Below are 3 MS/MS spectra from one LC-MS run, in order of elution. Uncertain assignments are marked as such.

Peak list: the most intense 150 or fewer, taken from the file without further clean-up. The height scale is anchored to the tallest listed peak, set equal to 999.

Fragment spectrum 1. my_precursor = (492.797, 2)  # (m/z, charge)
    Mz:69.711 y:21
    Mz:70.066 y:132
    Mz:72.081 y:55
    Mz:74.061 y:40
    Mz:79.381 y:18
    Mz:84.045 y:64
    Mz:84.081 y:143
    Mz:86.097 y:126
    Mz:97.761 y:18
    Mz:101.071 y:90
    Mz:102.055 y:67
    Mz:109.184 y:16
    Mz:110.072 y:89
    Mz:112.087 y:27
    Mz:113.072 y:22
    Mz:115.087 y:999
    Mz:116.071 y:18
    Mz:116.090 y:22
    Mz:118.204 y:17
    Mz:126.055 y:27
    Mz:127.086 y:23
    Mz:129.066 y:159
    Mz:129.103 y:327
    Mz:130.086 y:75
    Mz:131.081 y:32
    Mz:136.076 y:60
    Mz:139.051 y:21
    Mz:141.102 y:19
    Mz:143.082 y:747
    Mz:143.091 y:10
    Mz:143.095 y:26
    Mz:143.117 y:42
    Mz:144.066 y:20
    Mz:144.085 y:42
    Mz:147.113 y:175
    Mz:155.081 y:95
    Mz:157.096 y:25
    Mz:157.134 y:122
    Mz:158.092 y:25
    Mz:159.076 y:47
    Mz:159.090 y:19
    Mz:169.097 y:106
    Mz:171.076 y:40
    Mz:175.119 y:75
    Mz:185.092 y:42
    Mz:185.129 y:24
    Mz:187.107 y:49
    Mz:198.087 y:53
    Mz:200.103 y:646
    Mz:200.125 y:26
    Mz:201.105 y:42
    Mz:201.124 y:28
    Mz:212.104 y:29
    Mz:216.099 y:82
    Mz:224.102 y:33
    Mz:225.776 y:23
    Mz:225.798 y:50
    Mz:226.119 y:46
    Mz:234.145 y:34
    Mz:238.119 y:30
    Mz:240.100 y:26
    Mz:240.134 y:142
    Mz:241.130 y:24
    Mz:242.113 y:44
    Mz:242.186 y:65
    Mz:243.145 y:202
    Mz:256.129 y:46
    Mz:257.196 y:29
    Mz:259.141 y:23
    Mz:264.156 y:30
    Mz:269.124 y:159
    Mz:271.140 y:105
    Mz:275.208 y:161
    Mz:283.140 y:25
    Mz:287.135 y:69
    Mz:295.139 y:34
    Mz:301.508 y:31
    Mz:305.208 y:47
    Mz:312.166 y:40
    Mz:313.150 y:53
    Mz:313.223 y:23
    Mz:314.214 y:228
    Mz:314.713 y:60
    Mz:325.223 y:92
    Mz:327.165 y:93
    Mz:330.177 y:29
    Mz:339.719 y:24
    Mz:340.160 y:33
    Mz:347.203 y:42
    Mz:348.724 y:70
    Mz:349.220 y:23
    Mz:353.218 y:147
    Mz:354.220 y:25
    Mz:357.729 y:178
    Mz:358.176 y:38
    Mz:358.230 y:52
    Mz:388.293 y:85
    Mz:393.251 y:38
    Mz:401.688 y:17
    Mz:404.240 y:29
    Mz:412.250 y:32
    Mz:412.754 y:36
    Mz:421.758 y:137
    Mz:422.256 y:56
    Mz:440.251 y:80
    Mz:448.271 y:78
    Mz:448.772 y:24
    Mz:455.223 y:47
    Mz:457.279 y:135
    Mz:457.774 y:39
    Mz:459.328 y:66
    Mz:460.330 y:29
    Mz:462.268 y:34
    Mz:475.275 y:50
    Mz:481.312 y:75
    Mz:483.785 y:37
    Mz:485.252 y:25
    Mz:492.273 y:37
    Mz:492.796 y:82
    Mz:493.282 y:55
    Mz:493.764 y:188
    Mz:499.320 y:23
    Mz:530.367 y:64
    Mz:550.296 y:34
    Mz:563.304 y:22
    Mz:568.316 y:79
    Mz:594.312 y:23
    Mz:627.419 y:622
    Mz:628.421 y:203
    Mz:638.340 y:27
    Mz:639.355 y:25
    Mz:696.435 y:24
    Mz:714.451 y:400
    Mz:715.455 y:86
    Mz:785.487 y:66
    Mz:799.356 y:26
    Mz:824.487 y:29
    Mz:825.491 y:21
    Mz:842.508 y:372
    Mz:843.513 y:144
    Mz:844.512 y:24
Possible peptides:
1. AAGASPAALKK: very strong
Modified residues: none
Stretches of unproven order: none
Matched peaks: a2 at 115.09, b2 at 143.08, b3 at 200.10, y6 at 627.42, y7 at 714.45, y9 at 842.51, y1-H2O at 129.10, y6²⁺ at 314.21, y6 M+1 at 628.42, a4 at 243.15, y7²⁺ at 357.73, y1 at 147.11, y2 at 275.21, int. AG at 129.07, int. PAAL at 353.22, y9 M+1 at 843.51, immonium K-NH3 at 84.08, int. PAA at 240.13, y9²⁺ at 421.76, y10²⁺ at 457.28, immonium P at 70.07, immonium L/I at 86.10, int. AL-CO at 157.13, int. PA at 169.10, b4 at 271.14, int. ASPA at 327.17, int. AG-CO at 101.07, y7 M+1 at 715.46, y3 at 388.29, prec²⁺ at 492.80, int. GAS at 216.10, y10-H2O²⁺ at 448.27, y1-NH3 at 130.09, int. PAALK at 481.31, y7-H2O²⁺ at 348.72, int. AGAS at 287.14, y8 at 785.49, y4 at 459.33, int. LK at 242.19, y5 at 530.37, y6²⁺ M+1 at 314.71, y9²⁺ M+1 at 422.26, int. GAS-H2O at 198.09, int. GASP at 313.15, y7²⁺ M+1 at 358.23, int. AS at 159.08, b6 at 455.22, int. ASP at 256.13, int. SP at 185.09, b3 M+1 at 201.11, b5 at 358.18, y8²⁺ at 393.25, prec-H2O²⁺ at 483.79, y9-H2O²⁺ at 412.75, b5-H2O at 340.16, int. AS-CO at 131.08, int. ASP-H2O at 238.12, a5 at 330.18, y4 M+1 at 460.33, y2-H2O at 257.20, int. SP-CO at 157.10, int. PAAL M+1 at 354.22, int. AL at 185.13, y9 M+2 at 844.51, y10-H2O²⁺ M+1 at 448.77, y7-H2O at 696.44, int. ALK at 313.22, a2 M+1 at 116.09, int. PA-CO at 141.10

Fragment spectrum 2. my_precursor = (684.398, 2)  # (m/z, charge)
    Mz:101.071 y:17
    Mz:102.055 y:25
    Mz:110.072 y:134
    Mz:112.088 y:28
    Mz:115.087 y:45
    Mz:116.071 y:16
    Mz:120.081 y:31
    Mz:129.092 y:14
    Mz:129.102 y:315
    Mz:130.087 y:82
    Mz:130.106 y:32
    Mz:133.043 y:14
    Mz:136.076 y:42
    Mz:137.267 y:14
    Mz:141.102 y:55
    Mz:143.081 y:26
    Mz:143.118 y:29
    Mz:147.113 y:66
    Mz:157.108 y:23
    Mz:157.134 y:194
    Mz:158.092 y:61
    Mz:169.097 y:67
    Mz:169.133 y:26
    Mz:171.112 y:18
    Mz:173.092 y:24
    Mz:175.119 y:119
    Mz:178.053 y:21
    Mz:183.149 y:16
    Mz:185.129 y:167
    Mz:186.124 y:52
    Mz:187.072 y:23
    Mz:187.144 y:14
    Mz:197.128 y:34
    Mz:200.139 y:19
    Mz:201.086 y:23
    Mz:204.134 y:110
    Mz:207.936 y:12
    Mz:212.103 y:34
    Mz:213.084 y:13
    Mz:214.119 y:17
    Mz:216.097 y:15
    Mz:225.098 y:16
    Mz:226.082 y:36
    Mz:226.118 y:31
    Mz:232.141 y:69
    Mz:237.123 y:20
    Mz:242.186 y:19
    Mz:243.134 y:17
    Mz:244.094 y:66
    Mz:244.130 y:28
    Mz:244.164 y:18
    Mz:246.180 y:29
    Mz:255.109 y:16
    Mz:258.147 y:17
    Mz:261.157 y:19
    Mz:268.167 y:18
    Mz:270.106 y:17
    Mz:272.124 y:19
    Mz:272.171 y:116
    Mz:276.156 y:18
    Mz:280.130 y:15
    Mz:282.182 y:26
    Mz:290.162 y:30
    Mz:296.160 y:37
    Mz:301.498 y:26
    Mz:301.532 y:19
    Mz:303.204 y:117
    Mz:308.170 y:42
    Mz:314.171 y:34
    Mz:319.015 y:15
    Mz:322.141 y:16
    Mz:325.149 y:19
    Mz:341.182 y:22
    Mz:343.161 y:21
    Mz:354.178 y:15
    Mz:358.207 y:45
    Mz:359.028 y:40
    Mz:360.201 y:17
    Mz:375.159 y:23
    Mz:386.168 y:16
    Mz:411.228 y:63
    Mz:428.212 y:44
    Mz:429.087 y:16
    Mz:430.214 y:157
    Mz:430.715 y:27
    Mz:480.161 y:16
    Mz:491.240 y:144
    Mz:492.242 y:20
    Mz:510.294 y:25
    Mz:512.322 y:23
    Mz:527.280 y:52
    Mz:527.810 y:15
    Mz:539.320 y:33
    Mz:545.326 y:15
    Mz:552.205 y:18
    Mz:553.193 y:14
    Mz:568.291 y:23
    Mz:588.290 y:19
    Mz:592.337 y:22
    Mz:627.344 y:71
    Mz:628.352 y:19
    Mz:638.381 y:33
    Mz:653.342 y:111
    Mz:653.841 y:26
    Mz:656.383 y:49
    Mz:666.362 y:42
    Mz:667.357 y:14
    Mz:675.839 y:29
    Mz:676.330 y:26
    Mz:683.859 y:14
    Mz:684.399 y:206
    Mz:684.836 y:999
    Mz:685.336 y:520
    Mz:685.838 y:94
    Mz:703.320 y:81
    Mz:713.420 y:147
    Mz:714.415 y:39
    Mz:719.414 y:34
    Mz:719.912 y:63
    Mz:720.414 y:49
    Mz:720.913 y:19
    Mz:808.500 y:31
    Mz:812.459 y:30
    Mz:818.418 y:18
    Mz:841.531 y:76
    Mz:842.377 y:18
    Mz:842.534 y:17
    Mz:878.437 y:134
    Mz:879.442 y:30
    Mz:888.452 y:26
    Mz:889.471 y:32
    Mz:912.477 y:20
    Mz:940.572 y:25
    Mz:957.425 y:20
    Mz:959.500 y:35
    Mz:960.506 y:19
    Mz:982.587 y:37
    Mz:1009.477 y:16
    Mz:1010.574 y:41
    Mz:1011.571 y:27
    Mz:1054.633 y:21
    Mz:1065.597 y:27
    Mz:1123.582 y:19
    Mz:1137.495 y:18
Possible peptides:
1. ALENVKPALE[Carbamidomethyl]VK: very weak
2. ALENVKPALEVK[Carbamidomethyl]: very weak
Matched peaks, assuming the first: y1-H2O at 129.10, prec²⁺ at 684.40, a2 at 157.13, b2 at 185.13, y6 at 713.42, y1-NH3 at 130.09, y1 at 147.11, b5 at 527.28, b4 at 428.21, b3-H2O at 296.16, b3 at 314.17, y1-H2O M+1 at 130.11, y2 at 246.18, y8 at 940.57, immonium E at 102.06, y10²⁺ at 592.34, y9 at 1054.63, y9²⁺ at 527.81, y4 at 545.33

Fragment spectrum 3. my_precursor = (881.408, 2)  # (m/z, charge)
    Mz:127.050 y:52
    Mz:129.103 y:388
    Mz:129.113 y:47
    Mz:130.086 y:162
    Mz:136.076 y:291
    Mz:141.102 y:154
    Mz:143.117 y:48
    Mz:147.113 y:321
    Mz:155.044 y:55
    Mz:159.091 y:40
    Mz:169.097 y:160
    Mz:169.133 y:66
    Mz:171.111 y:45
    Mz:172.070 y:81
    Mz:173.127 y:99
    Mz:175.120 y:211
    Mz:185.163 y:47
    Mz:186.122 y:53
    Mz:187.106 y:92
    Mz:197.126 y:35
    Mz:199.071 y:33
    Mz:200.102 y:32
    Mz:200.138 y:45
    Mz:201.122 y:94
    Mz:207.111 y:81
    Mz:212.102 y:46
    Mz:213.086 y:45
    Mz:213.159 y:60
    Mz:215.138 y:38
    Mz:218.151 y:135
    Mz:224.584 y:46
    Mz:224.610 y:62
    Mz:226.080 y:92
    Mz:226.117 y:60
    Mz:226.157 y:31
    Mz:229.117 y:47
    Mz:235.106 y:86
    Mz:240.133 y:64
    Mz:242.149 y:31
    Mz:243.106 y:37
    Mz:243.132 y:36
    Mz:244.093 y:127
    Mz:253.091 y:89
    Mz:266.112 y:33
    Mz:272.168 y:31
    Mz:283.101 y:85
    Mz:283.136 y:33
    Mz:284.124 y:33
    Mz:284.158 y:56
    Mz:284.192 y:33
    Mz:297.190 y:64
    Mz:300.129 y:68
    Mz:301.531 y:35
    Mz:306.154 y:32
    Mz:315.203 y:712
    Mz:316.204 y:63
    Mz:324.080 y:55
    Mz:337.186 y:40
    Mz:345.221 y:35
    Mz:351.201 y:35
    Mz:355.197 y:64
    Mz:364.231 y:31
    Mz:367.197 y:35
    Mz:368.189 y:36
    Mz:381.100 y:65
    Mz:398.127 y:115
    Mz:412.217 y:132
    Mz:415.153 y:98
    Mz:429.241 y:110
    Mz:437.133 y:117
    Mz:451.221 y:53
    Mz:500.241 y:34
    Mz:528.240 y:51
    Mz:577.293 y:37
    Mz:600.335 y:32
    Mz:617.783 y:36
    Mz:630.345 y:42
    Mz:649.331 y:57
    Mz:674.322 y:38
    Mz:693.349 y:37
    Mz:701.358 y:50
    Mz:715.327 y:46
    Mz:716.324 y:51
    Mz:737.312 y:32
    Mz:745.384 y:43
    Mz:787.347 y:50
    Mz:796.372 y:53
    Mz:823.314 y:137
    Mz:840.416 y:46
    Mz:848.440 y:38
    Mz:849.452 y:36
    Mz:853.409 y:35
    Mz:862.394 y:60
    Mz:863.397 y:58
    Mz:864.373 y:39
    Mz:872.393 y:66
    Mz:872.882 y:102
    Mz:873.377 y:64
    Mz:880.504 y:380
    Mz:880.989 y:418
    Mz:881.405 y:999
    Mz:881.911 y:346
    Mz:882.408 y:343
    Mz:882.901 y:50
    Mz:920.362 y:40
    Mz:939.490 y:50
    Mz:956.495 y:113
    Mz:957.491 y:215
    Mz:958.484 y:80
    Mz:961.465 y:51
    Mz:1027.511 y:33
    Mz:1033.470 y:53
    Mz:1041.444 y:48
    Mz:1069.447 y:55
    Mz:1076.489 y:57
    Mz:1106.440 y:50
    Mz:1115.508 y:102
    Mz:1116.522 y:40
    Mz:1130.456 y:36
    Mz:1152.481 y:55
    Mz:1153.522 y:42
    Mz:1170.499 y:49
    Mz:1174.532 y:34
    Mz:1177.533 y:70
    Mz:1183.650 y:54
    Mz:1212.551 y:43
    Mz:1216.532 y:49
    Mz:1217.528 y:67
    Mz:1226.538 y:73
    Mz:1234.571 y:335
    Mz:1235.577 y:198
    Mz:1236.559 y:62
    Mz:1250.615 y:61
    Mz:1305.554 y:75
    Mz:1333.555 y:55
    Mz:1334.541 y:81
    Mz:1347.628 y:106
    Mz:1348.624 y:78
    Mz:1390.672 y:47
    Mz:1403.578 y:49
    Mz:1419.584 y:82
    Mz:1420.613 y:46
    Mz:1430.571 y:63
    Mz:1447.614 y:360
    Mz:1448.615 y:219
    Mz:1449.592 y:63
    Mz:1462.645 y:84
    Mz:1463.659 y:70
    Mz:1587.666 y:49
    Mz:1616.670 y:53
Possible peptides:
1. GNQDLGTDVFTYNPAK, carrying a sodium ion in place of a proton (+21.982 Da) at an undetermined site: strong
Matched peaks: prec²⁺ at 881.41, y3 at 315.20, y1-H2O at 129.10, b13 at 1447.61, prec²⁺ M+1 at 881.91, prec²⁺ M+2 at 882.41, y11 at 1234.57, y1 at 147.11, immonium Y at 136.08, b13 M+1 at 1448.62, y11 M+1 at 1235.58, y1-NH3 at 130.09, int. PA at 169.10, int. PA-CO at 141.10, b8 at 823.31, y2 at 218.15, y4-NH3 at 412.22, int. QD at 244.09, b4-NH3 at 398.13, y4 at 429.24, y12 at 1347.63, prec-NH3²⁺ at 872.88, b4 at 415.15, y2-NH3 at 201.12, b3-NH3 at 283.10, b2 at 172.07, y12 M+1 at 1348.62, y10 at 1177.53, b3 at 300.13, y11-NH3 at 1217.53, prec-H2O²⁺ at 872.39, prec-NH3²⁺ M+1 at 873.38, y3-H2O at 297.19, y3 M+1 at 316.20, b13-NH3 at 1430.57, y9 at 1076.49, b11-H2O at 1152.48, b10 at 1069.45, b12 at 1333.56, b2-NH3 at 155.04, b5 at 528.24, y14-NH3²⁺ at 787.35, y8 at 939.49, y11-H2O at 1216.53, b11 at 1170.50, int. LG-CO at 143.12, int. DL at 229.12, int. NP at 212.10, y7 at 840.42, int. LG at 171.11, y2-H2O at 200.14, y12²⁺ at 674.32, int. NQ at 243.11, y6 at 693.35, y11²⁺ at 617.78, a5 at 500.24, int. NPA at 283.14

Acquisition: Species of origin: Streptomyces peucetius subsp. caesius. Proteolysis was carried out with trypsin. How were the spectra acquired? On Q Exactive HF, using HCD.